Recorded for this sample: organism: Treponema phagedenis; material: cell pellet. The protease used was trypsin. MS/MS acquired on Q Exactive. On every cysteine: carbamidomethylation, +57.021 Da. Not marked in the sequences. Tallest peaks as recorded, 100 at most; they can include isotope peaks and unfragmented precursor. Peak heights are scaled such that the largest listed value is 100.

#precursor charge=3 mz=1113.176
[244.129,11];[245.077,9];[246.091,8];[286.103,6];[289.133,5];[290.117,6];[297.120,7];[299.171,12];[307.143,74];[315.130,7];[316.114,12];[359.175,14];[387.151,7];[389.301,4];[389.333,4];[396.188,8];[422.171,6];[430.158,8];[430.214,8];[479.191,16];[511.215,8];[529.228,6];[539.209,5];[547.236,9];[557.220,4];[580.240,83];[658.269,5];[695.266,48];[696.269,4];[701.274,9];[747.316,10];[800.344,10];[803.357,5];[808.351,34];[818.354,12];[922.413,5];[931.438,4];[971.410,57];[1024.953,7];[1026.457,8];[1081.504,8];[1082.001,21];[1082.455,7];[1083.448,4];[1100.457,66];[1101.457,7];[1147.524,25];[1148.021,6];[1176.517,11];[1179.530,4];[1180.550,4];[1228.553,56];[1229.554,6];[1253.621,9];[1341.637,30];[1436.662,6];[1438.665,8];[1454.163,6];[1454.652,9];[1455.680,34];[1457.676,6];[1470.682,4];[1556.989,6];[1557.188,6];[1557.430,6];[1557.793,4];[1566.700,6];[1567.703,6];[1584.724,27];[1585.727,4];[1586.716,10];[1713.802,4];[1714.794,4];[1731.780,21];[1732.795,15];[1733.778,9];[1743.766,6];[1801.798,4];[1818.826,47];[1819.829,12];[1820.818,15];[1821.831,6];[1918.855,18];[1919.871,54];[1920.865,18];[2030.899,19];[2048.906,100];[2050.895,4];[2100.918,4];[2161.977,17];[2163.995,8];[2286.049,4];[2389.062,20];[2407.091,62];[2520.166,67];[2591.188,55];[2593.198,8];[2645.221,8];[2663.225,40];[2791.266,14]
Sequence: VGSSTDEAALNMIETSFENLKEYLDTGDCK (firm)
Theoretical neutral mass: 3336.5014 Da
Protein: 4-phosphoerythronate dehydrogenase (pdxB, A0A0B7GX89)
Position in protein: 298-327
Measured neutral mass: 3336.506 Da
Termini: one end was not made by the enzyme
Residues the ladder does not order: V1-S3, S4-D6, E7-A8, N11-M12, C29-K30
Assignments:
m/z 307.14: y(2)
m/z 422.17: y(3)
m/z 479.19: y(4)
m/z 580.24: y(5)
m/z 695.27: y(6)
m/z 808.35: y(7)
m/z 971.41: y(8)
m/z 1100.46: y(9)
m/z 1228.55: y(10)
m/z 1341.64: y(11)
m/z 1455.68: y(12)
m/z 1584.72: y(13)
m/z 1731.78: y(14)
m/z 1818.83: y(15)
m/z 1919.87: y(16)
m/z 2048.91: y(17)
m/z 1024.95: y(17) 2+
m/z 1081.50: y(18) 2+
m/z 2407.09: y(20)
m/z 2520.17: y(21)
m/z 2591.19: y(22)
m/z 2791.27: y(24)
m/z 244.13: b(3)
m/z 547.24: b(6)
m/z 747.32: b(8)
m/z 818.35: b(9)
m/z 931.44: b(10)
m/z 1176.52: b(12)
m/z 289.13: y(2)-H2O
m/z 290.12: y(2)-NH3
m/z 1082.46: y(9)-H2O
m/z 1438.67: y(12)-NH3
m/z 1566.70: y(13)-H2O
m/z 1567.70: y(13)-NH3
m/z 1801.80: y(15)-NH3
m/z 2030.90: y(17)-H2O
m/z 2389.06: y(20)-H2O
m/z 2645.22: y(23)-NH3
m/z 529.23: b(6)-H2O
m/z 658.27: b(7)-H2O
m/z 800.34: b(9)-H2O
m/z 245.08: internal DE
m/z 246.09: internal NM
m/z 299.17: internal ALN
m/z 316.11: internal DEA
m/z 359.18: internal LNM
m/z 387.15: internal DEAA
m/z 430.21: internal ALNM
m/z 696.27: y(6) iso1
m/z 1101.46: y(9) iso1
m/z 1229.55: y(10) iso1
m/z 1585.73: y(13) iso1
m/z 1732.80: y(14) iso1
m/z 1819.83: y(15) iso1
m/z 1820.82: y(15) iso2
m/z 1821.83: y(15) iso3
m/z 1920.87: y(16) iso1